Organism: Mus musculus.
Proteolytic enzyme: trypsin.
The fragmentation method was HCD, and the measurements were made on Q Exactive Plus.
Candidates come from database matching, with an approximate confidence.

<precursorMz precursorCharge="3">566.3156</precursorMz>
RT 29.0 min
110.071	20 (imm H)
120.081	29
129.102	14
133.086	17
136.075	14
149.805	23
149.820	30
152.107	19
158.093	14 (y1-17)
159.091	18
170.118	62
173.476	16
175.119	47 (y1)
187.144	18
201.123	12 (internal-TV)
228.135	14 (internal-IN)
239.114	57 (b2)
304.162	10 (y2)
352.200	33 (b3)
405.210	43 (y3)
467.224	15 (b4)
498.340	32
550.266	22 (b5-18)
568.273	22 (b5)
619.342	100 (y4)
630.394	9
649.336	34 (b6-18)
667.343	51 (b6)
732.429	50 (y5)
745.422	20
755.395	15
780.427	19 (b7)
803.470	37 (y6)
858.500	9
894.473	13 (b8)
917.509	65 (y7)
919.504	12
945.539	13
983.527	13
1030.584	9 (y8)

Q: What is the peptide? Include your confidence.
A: THIDTVINALK[+86.0368]TER (confidence 90%)

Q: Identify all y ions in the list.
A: y1, y2, y3, y4, y5, y6, y7 and y8.

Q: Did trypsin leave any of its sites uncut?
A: No, none.